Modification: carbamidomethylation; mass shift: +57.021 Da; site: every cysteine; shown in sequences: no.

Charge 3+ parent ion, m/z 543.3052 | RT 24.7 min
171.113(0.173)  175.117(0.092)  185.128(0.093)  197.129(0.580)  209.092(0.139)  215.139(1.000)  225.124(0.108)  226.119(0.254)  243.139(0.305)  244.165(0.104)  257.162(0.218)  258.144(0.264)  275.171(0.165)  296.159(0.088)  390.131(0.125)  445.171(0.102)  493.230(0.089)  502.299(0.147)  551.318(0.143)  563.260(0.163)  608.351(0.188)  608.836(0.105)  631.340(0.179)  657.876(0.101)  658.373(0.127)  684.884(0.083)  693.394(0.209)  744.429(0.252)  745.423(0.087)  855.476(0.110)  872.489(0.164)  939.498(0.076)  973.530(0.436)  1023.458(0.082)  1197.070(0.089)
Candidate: ELAVNKTQLENIQK (confidence 99%)
Modifications: none
Matched intensity: 64%
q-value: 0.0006
Measured neutral mass: 1626.894 Da
Residues whose order the peaks leave open: E1-L2, V4-N5, N11-I12, Q13-K14
Peak labels:
215.139 → a2
973.530 → y8
243.139 → b2
258.144 → y2-17
744.429 → y6
257.162 → y2-18
693.394 → y12(2+)
631.340 → y5
171.113 → internal AV
275.171 → y2
872.489 → y7
502.299 → y4
551.318 → y9(2+)
658.373 → y11(2+)+i
225.124 → b2-18
657.876 → y11(2+)
185.128 → internal LA
296.159 → b3-18
684.884 → y12-17(2+)

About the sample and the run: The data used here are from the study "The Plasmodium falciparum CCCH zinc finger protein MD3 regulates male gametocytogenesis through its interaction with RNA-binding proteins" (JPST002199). Experimental condition: organism: Plasmodium falciparum. Proteolysis: trypsin. Fragmentation method: HCD.